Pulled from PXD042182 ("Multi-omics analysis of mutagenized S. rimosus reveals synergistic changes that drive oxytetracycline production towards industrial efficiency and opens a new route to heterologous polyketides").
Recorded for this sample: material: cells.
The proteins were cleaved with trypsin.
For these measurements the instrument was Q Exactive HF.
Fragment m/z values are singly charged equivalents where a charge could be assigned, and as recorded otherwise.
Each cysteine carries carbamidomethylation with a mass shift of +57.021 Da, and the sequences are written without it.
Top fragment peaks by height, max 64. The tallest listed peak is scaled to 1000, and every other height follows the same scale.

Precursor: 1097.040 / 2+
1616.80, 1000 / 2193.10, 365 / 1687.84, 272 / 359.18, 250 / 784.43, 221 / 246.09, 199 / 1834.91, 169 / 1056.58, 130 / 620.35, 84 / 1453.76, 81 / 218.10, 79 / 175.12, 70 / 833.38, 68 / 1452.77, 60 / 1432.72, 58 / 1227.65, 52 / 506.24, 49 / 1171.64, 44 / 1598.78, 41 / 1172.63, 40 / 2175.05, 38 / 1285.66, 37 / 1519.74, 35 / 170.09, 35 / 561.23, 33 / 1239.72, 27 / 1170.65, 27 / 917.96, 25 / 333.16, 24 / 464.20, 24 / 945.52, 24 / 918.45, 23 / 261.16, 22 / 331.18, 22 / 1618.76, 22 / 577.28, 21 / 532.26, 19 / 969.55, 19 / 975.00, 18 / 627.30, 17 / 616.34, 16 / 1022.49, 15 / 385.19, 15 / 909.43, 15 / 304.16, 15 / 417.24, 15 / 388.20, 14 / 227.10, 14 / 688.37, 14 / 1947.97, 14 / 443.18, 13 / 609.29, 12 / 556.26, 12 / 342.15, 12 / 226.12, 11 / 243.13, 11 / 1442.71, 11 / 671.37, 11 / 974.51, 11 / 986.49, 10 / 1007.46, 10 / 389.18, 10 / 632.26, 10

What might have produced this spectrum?
NMIFAPSFNDSGKPAAQLER
Estimated probability: 99%

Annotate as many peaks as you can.
y1 175.12; a2 218.10; internal-LE 243.13; b2 246.09; internal-IF 261.16; y2 304.16; a3 331.18; b3-NH3 342.15; b3 359.18; y3 417.24; b4 506.24; internal-PSFND 561.23; b5 577.28; y5 616.34; y7 784.43; y17^2 917.96; y9 969.55; y18^2 974.51; b9 1022.49; y10 1056.58; y12 1285.66; y13 1432.72; y14 1519.74; y15-H2O 1598.78; y15 1616.80; y16 1687.84; y17 1834.91

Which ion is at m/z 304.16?
The peak at m/z 304.16 is assigned to y2, which represents the last 2 residues (ER), charge 1+.

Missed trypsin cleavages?
There are none.